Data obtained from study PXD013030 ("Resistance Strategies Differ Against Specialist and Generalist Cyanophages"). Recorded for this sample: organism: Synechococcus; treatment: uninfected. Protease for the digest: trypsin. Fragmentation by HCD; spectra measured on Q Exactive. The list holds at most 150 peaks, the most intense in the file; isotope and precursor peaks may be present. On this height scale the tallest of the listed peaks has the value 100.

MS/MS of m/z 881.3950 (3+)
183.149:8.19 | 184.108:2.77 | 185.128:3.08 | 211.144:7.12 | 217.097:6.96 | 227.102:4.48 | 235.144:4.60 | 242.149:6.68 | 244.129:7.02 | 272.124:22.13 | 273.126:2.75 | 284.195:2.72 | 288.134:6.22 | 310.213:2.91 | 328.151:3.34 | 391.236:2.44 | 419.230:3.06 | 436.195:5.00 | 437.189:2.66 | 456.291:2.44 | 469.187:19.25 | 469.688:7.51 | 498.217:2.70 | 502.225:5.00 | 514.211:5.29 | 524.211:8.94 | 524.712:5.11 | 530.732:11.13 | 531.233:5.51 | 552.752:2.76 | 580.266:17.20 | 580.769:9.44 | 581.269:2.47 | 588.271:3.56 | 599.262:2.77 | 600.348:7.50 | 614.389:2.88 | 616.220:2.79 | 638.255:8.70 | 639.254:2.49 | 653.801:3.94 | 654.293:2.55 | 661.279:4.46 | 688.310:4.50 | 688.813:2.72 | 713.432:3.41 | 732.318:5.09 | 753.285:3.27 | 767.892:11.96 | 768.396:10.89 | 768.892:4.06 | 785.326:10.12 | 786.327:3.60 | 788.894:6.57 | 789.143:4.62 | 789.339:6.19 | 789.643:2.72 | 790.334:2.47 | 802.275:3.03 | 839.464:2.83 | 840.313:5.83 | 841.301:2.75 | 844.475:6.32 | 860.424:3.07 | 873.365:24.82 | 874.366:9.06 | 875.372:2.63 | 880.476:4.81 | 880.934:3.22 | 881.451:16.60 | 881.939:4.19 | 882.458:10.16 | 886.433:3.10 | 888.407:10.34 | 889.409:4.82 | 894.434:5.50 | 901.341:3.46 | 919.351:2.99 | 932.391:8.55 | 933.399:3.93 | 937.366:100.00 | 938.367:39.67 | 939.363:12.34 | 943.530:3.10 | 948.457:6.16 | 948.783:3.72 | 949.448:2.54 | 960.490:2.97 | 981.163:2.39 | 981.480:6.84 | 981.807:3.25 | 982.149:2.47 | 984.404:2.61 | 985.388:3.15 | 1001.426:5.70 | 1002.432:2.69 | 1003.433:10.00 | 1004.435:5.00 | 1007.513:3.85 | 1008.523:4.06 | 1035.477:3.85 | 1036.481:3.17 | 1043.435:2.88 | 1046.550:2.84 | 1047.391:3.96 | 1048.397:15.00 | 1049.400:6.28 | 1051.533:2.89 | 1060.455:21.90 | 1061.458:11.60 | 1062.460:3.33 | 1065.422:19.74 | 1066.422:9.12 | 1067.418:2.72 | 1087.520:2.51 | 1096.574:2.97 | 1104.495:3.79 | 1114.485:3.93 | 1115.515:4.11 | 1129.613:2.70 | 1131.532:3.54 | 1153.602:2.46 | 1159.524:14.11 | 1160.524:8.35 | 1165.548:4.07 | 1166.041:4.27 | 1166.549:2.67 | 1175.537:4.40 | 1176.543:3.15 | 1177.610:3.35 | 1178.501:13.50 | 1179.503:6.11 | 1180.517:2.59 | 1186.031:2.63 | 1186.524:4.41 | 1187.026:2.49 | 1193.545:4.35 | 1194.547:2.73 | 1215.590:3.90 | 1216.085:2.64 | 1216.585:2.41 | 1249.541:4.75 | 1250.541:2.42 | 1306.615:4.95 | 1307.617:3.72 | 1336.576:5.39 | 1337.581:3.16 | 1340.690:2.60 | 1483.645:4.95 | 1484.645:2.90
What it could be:
1. (cam)-VDPETGEFAGVFSAIQPSDSDM(ox)GGR (65%)
2. VD(cam)PETGEFAGVFSAIQPSDSDM(ox)GGR (5%)
3. anything else (30%)
The doubt is over which residue is modified.
Neutral mass: 2641.163 Da
Assigned peaks (top candidate):
m/z 436.20: y4
m/z 638.26: y6
m/z 753.29: y7
m/z 840.31: y8
m/z 937.37: y9
m/z 469.19: y9^2
m/z 1065.42: y10
m/z 1178.50: y11
m/z 1249.54: y12
m/z 1336.58: y13
m/z 1483.65: y14
m/z 1186.03: y23^2
m/z 272.12: b2
m/z 498.22: b4
m/z 599.26: b5
m/z 785.33: b7
m/z 932.39: b8
m/z 1003.43: b9
m/z 1060.46: b10
m/z 1159.52: b11
m/z 873.37: y9-CH4SO
m/z 919.35: y9-H2O
m/z 437.19: y9-CH4SO^2
m/z 1001.43: y10-CH4SO
m/z 1048.40: y10-NH3
m/z 524.21: y10-H2O^2
m/z 244.13: a2
m/z 1131.53: a11
m/z 185.13: int(AI)
m/z 227.10: int(PE)
m/z 242.15: int(IQ)
m/z 328.15: int(PET)
m/z 419.23: int(FSAI)
m/z 514.21: int(PETGE)
m/z 661.28: int(PETGEF)
m/z 273.13: b2 M+1
m/z 469.69: y9^2 M+1
m/z 524.71: y10-H2O^2 M+1
m/z 639.25: y6 M+1
m/z 786.33: b7 M+1
m/z 874.37: y9-CH4SO M+1
m/z 875.37: y9-CH4SO M+2
m/z 933.40: b8 M+1
m/z 938.37: y9 M+1
m/z 939.36: y9 M+2
m/z 1002.43: y10-CH4SO M+1
m/z 1004.44: b9 M+1
m/z 1049.40: y10-NH3 M+1
m/z 1061.46: b10 M+1
m/z 1062.46: b10 M+2
m/z 1066.42: y10 M+1
m/z 1067.42: y10 M+2
m/z 1160.52: b11 M+1
m/z 1179.50: y11 M+1
m/z 1180.52: y11 M+2
m/z 1186.52: y23^2 M+1
m/z 1187.03: y23^2 M+2
m/z 1250.54: y12 M+1
m/z 1337.58: y13 M+1
m/z 1484.65: y14 M+1